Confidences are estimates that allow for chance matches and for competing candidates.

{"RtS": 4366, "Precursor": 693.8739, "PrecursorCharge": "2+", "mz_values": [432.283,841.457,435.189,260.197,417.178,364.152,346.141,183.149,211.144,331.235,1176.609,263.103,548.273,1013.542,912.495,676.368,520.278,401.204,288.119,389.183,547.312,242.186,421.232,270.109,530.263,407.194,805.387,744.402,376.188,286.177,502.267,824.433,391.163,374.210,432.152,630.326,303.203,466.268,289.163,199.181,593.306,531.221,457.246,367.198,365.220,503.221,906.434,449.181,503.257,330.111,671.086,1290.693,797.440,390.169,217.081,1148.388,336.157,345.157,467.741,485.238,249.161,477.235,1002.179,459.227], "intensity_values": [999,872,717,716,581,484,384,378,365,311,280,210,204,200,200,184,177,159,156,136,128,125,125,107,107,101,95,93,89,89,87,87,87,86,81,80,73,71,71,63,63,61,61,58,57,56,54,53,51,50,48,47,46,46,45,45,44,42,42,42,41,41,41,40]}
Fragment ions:
y2	289.163
y6	744.402
y7	841.457
y7++	421.232
y8	912.495
y9	1013.542
y10	1176.609
b2	211.144
b3	374.210
y5-NH3	630.326
y7-NH3	824.433
b4-H2O	457.246
a2	183.149
int YTA	336.157
int TAPP	367.198
Sequences that fit:
#1 PLYTAPPKTENR [99%]
Calculated mass: 1385.7303 Da; Intensity explained: 28%; Bond coverage: 6 of 11; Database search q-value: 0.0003; Organism: Chlorobaculum tepidum; Measured neutral mass: 1385.733 Da; Termini: one end was not made by the enzyme; Residues whose order the peaks leave open: P1-L2, P7-E10, N11-R12

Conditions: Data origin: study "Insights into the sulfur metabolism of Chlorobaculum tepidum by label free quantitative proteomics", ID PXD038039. The specimen is from Chlorobaculum tepidum TLS. Sample conditions: material: whole cell lysate; time: 40 hours post incubation. Digestion was done with trypsin. The technique used to fragment the peptides was HCD.